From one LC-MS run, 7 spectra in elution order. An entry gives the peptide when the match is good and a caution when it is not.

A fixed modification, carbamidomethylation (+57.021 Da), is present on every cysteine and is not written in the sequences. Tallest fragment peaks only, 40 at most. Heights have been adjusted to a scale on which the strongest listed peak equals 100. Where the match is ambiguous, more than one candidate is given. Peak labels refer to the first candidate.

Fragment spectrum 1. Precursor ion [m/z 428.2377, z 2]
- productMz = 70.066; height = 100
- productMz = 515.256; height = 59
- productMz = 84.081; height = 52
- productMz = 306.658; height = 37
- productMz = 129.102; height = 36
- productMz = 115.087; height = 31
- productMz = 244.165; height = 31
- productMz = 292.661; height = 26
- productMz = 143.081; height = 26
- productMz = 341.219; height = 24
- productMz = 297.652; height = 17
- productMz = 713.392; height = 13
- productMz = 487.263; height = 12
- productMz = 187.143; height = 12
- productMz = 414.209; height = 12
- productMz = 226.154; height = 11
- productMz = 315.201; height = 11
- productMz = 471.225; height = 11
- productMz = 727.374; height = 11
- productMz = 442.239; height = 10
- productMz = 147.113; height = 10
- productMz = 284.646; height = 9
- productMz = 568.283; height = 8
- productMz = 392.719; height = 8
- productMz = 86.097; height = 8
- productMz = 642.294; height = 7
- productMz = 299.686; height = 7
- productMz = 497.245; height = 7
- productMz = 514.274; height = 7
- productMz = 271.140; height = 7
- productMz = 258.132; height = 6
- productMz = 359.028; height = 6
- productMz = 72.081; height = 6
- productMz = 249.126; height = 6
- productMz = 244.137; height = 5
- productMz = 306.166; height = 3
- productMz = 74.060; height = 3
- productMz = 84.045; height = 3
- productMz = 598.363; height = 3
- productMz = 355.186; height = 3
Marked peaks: 70.066 [imm. P]; 515.256 [b5]; 84.081 [imm. K-17]; 306.658 [b6(2+)]; 129.102 [y1-18]; 115.087 [a2]; 244.165 [y2]; 143.081 [b2]; 341.219 [y3]; 297.652 [b6-18(2+)]; 713.392 [y6]; 487.263 [a5]; 414.209 [b4]; 226.154 [y2-18]; 147.113 [y1]; 392.719 [y7(2+)]; 299.686 [y5(2+)]; 497.245 [b5-18]; 258.132 [b5(2+)]; 249.126 [b5-18(2+)]; 74.060 [imm. T]; 598.363 [y5]; 355.186 [b7(2+)]
What it could be:
  AAN(deam)RTPPK (very high)
Chemical formula: C36H62N12O12
Calculated monoisotopic mass: 854.4610 Da
Residues the ladder does not order: none

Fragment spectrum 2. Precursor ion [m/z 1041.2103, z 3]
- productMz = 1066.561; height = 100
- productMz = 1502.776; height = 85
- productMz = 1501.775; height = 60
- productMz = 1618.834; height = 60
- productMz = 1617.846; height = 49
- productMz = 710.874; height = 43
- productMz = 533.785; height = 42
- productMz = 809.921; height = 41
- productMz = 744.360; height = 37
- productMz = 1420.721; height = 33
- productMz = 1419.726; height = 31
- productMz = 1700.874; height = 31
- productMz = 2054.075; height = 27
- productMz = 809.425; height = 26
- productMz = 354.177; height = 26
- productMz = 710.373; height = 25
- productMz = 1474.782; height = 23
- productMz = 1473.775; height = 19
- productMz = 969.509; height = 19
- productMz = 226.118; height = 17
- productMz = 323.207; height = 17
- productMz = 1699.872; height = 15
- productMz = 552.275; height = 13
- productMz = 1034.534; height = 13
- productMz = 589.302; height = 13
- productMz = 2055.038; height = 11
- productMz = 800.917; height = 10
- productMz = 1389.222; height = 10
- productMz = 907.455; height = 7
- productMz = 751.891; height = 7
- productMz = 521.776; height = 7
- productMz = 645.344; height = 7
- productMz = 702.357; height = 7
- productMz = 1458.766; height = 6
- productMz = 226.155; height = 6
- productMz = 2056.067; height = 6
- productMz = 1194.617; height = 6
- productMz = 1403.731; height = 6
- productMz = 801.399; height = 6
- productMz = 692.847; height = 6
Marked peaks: 1066.561 [y9]; 1502.776 [y13-18]; 1501.775 [b16]; 1617.846 [y14]; 710.874 [y12(2+) iso1]; 533.785 [y9(2+)]; 809.921 [y14(2+) iso1]; 744.360 [y6]; 1420.721 [b28-17(2+)]; 1419.726 [y12]; 1700.874 [b18 iso1]; 809.425 [y14(2+)]; 354.177 [int(PQQ)]; 710.373 [y12(2+)]; 1474.782 [a16 iso1]; 1473.775 [a16]; 969.509 [y8]; 226.118 [int(PQ)]; 323.207 [int(PPK)]; 1699.872 [b18]; 552.275 [int(PTPQQ)]; 1034.534 [parent-17(3+)]; 589.302 [y10-17(2+)]; 751.891 [y13-18(2+)]; 226.155 [int(PK)]; 2056.067 [y19-18]; 1194.617 [y10]; 692.847 [b15-18(2+)]
What it could be:
  GSPTPPGPRPTAGQTVPTPQQPPKPQEQSR with an M+3 precursor (low)

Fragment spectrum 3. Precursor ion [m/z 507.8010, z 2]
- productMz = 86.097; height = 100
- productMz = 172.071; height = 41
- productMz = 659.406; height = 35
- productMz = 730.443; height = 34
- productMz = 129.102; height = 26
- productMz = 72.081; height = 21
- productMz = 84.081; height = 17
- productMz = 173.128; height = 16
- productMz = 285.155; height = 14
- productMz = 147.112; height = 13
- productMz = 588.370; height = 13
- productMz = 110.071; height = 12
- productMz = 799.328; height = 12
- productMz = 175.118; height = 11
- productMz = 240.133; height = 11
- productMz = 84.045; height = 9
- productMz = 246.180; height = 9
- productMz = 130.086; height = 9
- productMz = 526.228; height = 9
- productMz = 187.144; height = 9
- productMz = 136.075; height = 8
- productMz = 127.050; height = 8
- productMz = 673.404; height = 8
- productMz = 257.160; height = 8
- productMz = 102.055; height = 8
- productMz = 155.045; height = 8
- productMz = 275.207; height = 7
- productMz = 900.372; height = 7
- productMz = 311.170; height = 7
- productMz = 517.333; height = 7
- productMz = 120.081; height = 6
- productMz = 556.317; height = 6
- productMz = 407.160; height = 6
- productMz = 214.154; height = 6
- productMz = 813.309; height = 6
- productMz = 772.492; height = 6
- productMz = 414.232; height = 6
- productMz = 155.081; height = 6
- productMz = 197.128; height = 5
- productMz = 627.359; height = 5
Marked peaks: 86.097 [imm. L/I]; 172.071 [b2]; 659.406 [y7]; 730.443 [y8]; 129.102 [y1-18]; 72.081 [imm. V]; 84.081 [imm. K-17]; 285.155 [b3]; 147.112 [y1]; 588.370 [y6]; 246.180 [y2]; 130.086 [y1-17]; 257.160 [a3]; 155.045 [b2-17]; 517.333 [y5]
What it could be:
  GNIAAATGLVK (very high)
Chemical formula: C44H79N13O14
Calculated monoisotopic mass: 1013.5869 Da
Residues the ladder does not order: G1-N2, T7-L9

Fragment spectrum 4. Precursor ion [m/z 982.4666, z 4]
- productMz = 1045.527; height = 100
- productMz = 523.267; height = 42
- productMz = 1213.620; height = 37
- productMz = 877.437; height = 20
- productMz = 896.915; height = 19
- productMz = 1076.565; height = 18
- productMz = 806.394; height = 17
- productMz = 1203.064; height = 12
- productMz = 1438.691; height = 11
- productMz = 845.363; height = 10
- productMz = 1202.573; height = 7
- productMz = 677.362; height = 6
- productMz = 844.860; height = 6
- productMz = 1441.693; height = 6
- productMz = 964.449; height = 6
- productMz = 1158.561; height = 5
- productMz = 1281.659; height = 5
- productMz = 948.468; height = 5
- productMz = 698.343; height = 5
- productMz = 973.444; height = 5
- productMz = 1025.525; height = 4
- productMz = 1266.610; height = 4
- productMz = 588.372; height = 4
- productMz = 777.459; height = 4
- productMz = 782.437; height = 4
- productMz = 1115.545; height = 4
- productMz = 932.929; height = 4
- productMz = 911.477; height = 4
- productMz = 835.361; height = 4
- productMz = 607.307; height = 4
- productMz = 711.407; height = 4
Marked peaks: 1045.527 [y10]; 523.267 [y10(2+)]; 1213.620 [y12]; 877.437 [y8]; 806.394 [y7]; 677.362 [y6]; 1441.693 [b26(2+)]; 1158.561 [y22(2+)]; 1281.659 [b11]; 948.468 [y9]; 1025.525 [b9]; 1266.610 [y35(3+)]; 782.437 [b7]; 911.477 [b8]; 607.307 [y12(2+)]; 711.407 [b6]
What it could be:
  EKPKEVAENQQN(deam)QSSDLEEEKGSQPAPAAESQSSLR (very low)
  EKPKEVAENQQNQSSDLEEEKGSQ(deam)PAPAAESQSSLR (very low)
  EKPKEVAEN(deam)QQNQSSDLEEEKGSQPAPAAESQSSLR (very low)
  EKPKEVAENQQNQ(deam)SSDLEEEKGSQPAPAAESQSSLR (very low)

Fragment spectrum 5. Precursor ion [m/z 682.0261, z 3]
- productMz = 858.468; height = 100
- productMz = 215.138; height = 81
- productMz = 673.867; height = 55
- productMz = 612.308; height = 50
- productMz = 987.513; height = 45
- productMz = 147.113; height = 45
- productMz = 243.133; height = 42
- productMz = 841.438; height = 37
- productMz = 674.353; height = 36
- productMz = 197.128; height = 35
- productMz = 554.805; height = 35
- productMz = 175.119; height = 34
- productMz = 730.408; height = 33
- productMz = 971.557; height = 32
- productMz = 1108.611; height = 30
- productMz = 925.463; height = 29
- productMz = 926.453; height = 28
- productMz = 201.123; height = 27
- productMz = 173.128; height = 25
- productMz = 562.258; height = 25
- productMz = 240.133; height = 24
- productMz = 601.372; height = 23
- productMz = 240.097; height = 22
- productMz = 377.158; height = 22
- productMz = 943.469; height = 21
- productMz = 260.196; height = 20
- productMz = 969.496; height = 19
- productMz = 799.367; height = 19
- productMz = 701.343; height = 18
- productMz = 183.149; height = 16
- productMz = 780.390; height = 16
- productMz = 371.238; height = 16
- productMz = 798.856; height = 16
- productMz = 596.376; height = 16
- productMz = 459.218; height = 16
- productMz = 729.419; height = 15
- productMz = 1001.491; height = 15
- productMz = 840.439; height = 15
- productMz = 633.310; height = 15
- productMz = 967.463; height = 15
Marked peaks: 858.468 [y7]; 215.138 [a2]; 987.513 [y8]; 147.113 [y1]; 243.133 [b2]; 841.438 [y7-17]; 730.408 [y6]; 925.463 [b8-18]; 926.453 [b8-17]; 601.372 [y5]; 943.469 [b8]; 260.196 [y2]; 969.496 [y8-18]; 459.218 [int(KN(deam)SQ)]
What it could be:
  ELIEKN(deam)SQLEQENNLLK with an M+1 precursor (moderate)
  ELIEKNSQ(deam)LEQENNLLK with an M+1 precursor (very low)

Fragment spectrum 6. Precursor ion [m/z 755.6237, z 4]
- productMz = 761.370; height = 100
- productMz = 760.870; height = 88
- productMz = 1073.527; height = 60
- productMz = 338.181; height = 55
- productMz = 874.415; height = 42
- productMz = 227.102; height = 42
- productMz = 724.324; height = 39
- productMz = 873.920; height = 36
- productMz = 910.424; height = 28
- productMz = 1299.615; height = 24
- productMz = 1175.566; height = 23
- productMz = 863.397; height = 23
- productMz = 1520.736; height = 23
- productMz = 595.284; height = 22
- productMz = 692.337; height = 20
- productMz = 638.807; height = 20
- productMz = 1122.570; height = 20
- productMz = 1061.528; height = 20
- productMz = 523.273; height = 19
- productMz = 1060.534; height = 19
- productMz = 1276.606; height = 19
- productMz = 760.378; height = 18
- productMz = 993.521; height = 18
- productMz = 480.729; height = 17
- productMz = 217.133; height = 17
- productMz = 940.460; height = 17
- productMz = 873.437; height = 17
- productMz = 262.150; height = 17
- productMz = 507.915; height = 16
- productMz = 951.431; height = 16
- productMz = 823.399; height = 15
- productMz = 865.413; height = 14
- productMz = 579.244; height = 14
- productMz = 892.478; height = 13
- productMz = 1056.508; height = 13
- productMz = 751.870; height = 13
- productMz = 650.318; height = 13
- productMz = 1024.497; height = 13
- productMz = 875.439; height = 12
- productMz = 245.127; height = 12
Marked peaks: 761.370 [y13(2+) iso1]; 760.870 [y13(2+)]; 874.415 [y15(2+) iso1]; 227.102 [int(PE)]; 873.920 [y15(2+)]; 1175.566 [y10]; 1520.736 [y13]; 692.337 [int(PSQEHL)]; 638.807 [y11(2+)]; 1061.528 [y9 iso1]; 1060.534 [y9]; 1276.606 [y11]; 940.460 [y25(3+)]; 262.150 [y2]; 865.413 [y15-17(2+)]; 751.870 [y13-18(2+)]; 875.439 [b8-17]; 245.127 [y2-17]
What it could be:
  VTPSQEHLNGPLPEPFTN(deam)GEIQKENSR (low)
  VTPSQEHLNGPLPEPFTNGEIQKEN(deam)SR (very low)
These differ only in where the modification sits.

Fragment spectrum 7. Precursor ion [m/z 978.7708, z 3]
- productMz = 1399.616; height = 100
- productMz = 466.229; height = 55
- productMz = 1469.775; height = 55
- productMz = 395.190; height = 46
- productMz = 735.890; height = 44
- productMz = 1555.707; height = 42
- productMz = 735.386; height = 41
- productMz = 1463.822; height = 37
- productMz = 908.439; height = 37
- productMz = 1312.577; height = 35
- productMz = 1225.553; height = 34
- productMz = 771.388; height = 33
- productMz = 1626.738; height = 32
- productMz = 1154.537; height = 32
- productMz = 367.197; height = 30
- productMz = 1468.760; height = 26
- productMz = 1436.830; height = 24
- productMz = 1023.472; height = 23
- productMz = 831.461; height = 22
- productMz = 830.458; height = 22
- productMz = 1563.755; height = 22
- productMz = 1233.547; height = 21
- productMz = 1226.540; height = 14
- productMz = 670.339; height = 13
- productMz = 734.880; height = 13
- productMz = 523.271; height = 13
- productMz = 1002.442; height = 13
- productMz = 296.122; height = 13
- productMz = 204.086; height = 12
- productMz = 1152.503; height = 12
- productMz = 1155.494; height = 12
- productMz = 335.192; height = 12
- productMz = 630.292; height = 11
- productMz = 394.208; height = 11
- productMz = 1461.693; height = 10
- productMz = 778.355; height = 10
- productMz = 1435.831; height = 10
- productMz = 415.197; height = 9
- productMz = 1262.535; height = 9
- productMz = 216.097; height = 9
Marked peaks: 1399.616 [y13]; 466.229 [b5-17]; 395.190 [b4-17]; 1555.707 [y15]; 908.439 [y8]; 1312.577 [y12]; 1225.553 [y11]; 771.388 [y7]; 1626.738 [y16]; 1023.472 [y9]; 670.339 [y6]; 523.271 [y5]; 296.122 [b3-17]; 1152.503 [y23(2+)]; 335.192 [y3]; 630.292 [b6]; 394.208 [b4-18]; 778.355 [y15(2+)]; 216.097 [b2]
What it could be:
  QSPVAM(ox)ETASTGMAGVSSAMDHTFSTTSK with an M+1 precursor (very high)
Chemical formula: C119H193N33O47S3
Calculated monoisotopic mass: 2932.2889 Da
Residues the ladder does not order: Q1-S2, P3-M6, E7-M13, G15-V16, A19-M20, S25-T26, T27-K29

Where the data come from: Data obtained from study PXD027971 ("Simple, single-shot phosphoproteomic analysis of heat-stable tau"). Species in the dataset: Macaca mulatta and Rattus norvegicus. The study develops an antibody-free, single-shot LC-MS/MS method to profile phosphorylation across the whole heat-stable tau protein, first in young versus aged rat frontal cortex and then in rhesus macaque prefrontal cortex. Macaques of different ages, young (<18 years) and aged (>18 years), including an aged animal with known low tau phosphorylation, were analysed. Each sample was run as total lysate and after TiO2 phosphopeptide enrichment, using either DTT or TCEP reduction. Recorded for this sample: material: dorsolateral prefrontal cortex; time: 19.5 years of age; age group: aged, low tau phosphorylation; extract: heat-stable fraction, total lysate (unenriched). Proteins were proteolysed with trypsin. The spectra were recorded on Q Exactive.